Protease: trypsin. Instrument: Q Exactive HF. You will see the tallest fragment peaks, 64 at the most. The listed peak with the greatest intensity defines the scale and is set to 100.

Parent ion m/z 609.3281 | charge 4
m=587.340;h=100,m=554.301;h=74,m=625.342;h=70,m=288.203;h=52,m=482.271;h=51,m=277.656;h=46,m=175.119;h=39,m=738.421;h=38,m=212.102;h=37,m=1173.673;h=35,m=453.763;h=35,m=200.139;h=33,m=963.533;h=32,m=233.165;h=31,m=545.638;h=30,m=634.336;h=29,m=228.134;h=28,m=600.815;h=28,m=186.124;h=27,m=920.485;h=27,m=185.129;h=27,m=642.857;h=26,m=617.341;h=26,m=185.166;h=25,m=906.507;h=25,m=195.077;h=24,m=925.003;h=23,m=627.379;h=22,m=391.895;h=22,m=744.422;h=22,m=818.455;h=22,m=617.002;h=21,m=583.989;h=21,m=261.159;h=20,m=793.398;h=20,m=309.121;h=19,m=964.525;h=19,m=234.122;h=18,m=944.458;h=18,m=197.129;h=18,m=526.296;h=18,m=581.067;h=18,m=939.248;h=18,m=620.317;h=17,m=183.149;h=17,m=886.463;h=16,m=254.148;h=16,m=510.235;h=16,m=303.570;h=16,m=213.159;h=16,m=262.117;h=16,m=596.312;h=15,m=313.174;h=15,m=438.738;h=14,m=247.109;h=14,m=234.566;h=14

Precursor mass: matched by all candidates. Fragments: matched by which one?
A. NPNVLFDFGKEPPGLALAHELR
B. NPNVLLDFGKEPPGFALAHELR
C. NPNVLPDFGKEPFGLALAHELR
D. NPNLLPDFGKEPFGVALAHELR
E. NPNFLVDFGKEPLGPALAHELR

E, that is, NPNFLVDFGKEPLGPALAHELR.

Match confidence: 0.99
Interpreted peaks: 175.119 is y1; 185.129 is int AL; 185.166 is int LV-CO; 186.124 is int GK; 195.077 is b2-NH3; 212.102 is b2; 213.159 is int LV; 233.165 is int FL-CO; 234.122 is int NF-CO; 261.159 is int FL; 262.117 is int NF; 277.656 is y4²⁺; 288.203 is y2; 309.121 is b3-NH3; 313.174 is y5²⁺; 391.895 is y11³⁺; 453.763 is y8²⁺; 482.271 is y9²⁺; 545.638 is y15³⁺; 554.301 is y4; 587.340 is y11²⁺; 617.002 is y17³⁺; 617.341 is y17³⁺ isotope; 625.342 is y5; 642.857 is y12-H2O²⁺; 738.421 is y6; 744.422 is y14²⁺; 906.507 is y8; 925.003 is y17²⁺; 963.533 is y9; 1173.673 is y11